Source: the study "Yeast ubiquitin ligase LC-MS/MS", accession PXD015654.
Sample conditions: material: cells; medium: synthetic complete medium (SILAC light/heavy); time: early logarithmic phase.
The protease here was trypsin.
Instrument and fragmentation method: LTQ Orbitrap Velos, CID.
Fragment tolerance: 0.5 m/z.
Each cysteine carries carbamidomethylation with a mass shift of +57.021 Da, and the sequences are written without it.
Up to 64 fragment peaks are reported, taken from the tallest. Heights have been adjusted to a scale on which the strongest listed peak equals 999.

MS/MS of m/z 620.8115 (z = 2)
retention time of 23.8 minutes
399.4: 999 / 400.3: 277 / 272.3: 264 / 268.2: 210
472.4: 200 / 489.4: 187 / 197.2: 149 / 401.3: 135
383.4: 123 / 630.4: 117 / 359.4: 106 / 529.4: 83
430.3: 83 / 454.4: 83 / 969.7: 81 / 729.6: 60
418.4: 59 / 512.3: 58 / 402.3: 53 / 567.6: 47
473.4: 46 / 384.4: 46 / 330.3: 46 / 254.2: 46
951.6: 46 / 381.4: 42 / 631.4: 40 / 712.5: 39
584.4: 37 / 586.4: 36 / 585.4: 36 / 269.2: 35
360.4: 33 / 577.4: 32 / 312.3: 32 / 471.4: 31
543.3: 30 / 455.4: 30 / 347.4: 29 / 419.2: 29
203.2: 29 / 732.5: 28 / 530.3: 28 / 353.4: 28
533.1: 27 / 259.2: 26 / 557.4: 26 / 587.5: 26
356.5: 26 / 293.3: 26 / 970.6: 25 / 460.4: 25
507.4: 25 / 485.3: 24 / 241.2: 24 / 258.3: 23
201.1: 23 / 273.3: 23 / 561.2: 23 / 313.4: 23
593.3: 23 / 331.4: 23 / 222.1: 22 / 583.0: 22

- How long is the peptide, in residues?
  The peptide is 11 residues long.

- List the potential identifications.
  (pyro)-QAAEEVTKEPR (high)

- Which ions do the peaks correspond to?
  {"272.3": "y2", "401.3": "y3", "529.4": "y4", "630.4": "y5", "729.6": "y6", "254.2": "b3", "593.3": "b6-H2O", "951.6": "b9-H2O", "383.4": "b4 or y3-H2O", "969.7": "b9 or y8-H2O", "530.3": "y4+i", "631.4": "y5+i"}